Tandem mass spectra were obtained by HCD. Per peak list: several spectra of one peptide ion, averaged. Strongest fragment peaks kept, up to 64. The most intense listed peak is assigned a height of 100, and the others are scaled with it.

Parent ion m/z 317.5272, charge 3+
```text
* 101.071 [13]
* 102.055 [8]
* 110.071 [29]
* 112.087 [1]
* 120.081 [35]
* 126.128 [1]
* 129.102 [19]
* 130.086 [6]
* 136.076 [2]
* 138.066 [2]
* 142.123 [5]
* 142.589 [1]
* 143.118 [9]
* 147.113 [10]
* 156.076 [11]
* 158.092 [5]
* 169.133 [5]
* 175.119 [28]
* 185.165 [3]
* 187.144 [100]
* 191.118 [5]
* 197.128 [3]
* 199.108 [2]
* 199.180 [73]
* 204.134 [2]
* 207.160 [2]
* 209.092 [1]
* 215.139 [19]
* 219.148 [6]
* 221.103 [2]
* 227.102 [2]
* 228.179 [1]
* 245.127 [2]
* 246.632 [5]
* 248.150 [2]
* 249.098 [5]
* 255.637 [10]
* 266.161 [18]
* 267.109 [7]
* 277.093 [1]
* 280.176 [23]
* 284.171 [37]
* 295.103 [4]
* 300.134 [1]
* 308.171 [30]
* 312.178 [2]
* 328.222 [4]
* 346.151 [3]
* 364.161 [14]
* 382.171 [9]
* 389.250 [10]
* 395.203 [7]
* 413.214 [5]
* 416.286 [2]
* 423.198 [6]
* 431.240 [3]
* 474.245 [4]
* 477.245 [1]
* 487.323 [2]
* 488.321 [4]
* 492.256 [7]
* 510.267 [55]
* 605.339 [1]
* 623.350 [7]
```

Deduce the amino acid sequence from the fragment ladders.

The precursor at m/z 317.5272, charge 3+, has a neutral mass of 949.560 Da.

y series, reading in from the C-terminus, initial value water plus a proton (19.018):
y1 147.113: +128.095 = K
y2 284.171: +137.058 = H
y3 413.214: +129.043 = E
y4 510.267: +97.053 = P
y5 623.350: +113.083 = L/I
MH+ minus the last y ion: 327.22 = an unresolved gap

b ladder, read from the N-terminal end, beginning with a proton (1.007):
b2 215.139: +214.132 = maybe L/I + T; order not shown
b3 328.222: +113.083 = L/I

Together the steps give {214.132}LLPEHK, with each open stretch written as its mass. Any L could be I.

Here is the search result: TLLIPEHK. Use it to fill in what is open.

214.132 Da is TL, whose residues add up to 214.132.
The whole peptide comes to 949.560 Da, against 949.560 measured.

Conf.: firm, 99%
Interpreted peaks:
102.055  immonium E
110.071  immonium H
129.102  y1-H2O
130.086  y1-NH3
142.589  y2^2
147.113  y1
187.144  a2
197.128  b2-H2O
199.108  internal-PE-CO
209.092  internal-PE-H2O
215.139  b2
227.102  internal-PE
246.632  y4-H2O^2
249.098  internal-EH-H2O
255.637  y4^2
266.161  y2-H2O
267.109  internal-EH
284.171  y2
312.178  y5^2
328.222  b3
346.151  internal-PEH-H2O
364.161  internal-PEH
395.203  y3-H2O
413.214  y3
477.245  internal-IPEH
492.256  y4-H2O
510.267  y4
605.339  y5-H2O
623.350  y5